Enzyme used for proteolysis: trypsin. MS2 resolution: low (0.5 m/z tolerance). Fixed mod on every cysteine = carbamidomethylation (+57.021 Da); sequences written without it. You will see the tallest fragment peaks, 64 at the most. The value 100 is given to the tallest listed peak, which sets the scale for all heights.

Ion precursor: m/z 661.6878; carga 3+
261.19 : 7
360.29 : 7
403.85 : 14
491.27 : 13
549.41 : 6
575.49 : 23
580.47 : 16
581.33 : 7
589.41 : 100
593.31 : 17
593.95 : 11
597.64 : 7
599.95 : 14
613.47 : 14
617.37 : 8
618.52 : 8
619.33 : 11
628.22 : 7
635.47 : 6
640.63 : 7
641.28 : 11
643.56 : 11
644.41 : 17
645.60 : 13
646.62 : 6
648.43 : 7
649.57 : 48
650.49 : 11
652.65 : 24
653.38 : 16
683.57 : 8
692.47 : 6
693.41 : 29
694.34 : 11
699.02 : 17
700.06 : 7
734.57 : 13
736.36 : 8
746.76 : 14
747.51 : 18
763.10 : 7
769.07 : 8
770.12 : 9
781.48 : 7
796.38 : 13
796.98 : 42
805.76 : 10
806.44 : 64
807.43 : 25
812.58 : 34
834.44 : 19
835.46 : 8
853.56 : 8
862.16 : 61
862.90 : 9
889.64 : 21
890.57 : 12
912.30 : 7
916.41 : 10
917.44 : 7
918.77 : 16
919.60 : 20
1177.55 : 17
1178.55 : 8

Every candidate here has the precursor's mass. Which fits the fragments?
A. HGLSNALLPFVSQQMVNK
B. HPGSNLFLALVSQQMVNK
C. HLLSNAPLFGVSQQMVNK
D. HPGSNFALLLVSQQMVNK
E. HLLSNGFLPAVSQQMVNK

A
b and y ions with a match: 19 for A, 12 for B, 12 for C, 14 for D and 13 for E.

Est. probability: 99%
Annotation: y10(2+) = 589.41, b8 = 806.44, b16(2+) = 862.16, b15(2+) = 812.58, b7 = 693.41, b8 iso1 = 807.43, b11(2+) = 575.49, y7 = 834.44, y6 = 747.51, y10 = 1177.55, b6 or y10-H2O(2+) = 580.47, b8(2+) = 403.85, y4 = 491.27, b7 iso1 = 694.34, y5 = 619.33, y8-NH3 = 916.41, y10 iso1 = 1178.55, y7 iso1 = 835.46, y3 = 360.29, y2 = 261.19